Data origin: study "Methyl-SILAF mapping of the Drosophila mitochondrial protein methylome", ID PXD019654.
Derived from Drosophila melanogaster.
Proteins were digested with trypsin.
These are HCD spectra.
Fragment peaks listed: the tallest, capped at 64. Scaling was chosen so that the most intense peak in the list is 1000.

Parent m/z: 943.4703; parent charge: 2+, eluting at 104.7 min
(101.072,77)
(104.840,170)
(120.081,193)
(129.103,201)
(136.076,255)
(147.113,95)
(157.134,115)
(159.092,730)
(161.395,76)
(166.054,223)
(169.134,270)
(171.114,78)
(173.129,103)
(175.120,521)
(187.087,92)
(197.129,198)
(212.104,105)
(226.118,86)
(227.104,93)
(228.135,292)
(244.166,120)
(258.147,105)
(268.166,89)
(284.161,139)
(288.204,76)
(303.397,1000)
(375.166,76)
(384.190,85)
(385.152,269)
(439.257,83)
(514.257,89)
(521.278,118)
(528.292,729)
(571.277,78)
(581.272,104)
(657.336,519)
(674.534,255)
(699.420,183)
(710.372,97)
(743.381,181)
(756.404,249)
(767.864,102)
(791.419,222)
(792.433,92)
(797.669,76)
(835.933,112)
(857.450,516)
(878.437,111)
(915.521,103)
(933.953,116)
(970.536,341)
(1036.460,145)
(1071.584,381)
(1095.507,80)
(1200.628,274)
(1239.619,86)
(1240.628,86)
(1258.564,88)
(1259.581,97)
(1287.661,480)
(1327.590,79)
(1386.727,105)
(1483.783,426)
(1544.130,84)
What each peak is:
mz,ion
175.120,y1
528.292,y4
657.336,y5
756.404,y6
857.450,y7
970.536,y8
1071.584,y9
1200.628,y10
1287.661,y11
1386.727,y12
1483.783,y13
385.152,b3-H2O
581.272,b5-H2O
375.166,a3
169.134,int PV-CO
197.129,int PV
226.118,int PQ
227.104,int EP
284.161,int PVS
514.257,int PVSET
101.072,Imm-Q
159.092,Imm-W
Potential peptides:
#1 ESWPVSETLTVEPQQR, probability 99%
Modified residues: none
Chemical formula: C82H128N22O29
Calculated monoisotopic mass: 1884.9218 Da
Mass error: +2.3 ppm
Bond coverage: 11 of 15
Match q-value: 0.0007
From protein: polyribonucleotide nucleotidyltransferase (PNPase, Q5U1D1)
Location: 601-616
Protein's organism: Drosophila melanogaster
Measured neutral mass: 1884.926 Da
Residues whose order the peaks leave open: E1-W3, P13-Q15